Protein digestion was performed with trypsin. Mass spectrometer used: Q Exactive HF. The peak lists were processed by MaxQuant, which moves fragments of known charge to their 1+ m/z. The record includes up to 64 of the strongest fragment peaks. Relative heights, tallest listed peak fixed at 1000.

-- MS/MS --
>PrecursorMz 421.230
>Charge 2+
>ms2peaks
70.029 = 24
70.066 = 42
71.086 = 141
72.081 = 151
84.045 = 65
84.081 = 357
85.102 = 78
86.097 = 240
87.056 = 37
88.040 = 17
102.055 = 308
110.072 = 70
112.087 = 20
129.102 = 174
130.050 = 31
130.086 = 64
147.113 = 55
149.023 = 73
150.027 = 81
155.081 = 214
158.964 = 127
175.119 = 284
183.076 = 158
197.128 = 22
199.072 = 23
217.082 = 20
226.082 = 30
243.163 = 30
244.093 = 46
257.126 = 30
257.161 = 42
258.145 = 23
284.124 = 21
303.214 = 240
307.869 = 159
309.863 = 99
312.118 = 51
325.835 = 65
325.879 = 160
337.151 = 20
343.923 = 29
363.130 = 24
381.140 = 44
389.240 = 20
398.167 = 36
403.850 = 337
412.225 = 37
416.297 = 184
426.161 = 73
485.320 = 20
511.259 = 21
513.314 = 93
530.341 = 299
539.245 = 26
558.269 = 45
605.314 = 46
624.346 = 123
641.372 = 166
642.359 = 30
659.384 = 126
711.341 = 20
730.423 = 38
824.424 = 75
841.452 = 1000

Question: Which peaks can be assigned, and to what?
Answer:
175.119	y1 +R
303.214	y2 +K
416.297	y3 +L
530.341	y4 +N
659.384	y5 +E
730.423	y6 +A
183.076	b2 +[Gln->pyro-Glu]-QA
312.118	b3 +E
426.161	b4 +N
539.245	b5 +L
513.314	y4-NH3
257.161	y4-NH3(2+)
641.372	y5-H2O
642.359	y5-NH3
84.045	a1
155.081	a2
284.124	a3
398.167	a4
412.225	prec-H2O(2+)
841.452	prec
84.081	immonium K-NH3
86.097	immonium L/I
87.056	immonium N
102.055	immonium E
112.087	immonium R-NH3

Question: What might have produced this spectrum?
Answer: [Gln->pyro-Glu]-QAENLKR
How sure: 99%

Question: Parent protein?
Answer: A-type ATP synthase subunit E (atpE, A0A060HIZ5), residues 58 to 64.